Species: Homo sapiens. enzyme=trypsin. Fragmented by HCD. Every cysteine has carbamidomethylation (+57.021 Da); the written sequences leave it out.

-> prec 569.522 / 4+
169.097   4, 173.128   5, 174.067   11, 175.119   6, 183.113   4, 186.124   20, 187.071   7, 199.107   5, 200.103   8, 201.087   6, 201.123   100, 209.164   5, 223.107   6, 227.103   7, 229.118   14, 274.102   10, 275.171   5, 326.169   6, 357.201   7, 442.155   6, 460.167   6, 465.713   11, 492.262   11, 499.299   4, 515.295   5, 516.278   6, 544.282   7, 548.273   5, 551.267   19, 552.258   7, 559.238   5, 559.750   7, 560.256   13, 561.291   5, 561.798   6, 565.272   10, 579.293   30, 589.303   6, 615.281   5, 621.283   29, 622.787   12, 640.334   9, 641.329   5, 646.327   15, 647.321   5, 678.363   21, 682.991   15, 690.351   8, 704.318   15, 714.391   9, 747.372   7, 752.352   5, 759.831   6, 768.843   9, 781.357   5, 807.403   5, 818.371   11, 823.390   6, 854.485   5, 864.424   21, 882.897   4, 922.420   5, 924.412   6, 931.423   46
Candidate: DIGKPEVEYDCDNLQHSKK (confident, 99%)
Modifications: only the fixed ones
Elemental formula: C96H151N27O35S
Share of listed intensity explained: 48%
Backbone bonds with an ion: 10 of 18
Taxon: Homo sapiens
Precursor neutral mass: 2274.059 Da
Order not fixed by the main ion series: D1-I2, G3-K4, C11-D12, N13-Q15, H16-K19
Interpreted peaks:
- 499.299: y4
- 854.485: y7
- 565.272: y9++
- 622.787: y10++
- 704.318: y11++
- 768.843: y12++
- 818.371: y13++
- 882.897: y14++
- 931.423: y15++
- 621.283: y15+++
- 682.991: y17+++
- 229.118: b2
- 640.334: b6
- 759.831: y12-H2O++
- 922.420: y15-H2O++
- 199.107: b4-NH3++
- 201.123: a2
- 186.124: internal-GK
- 227.103: internal-PE
- 326.169: internal-PEV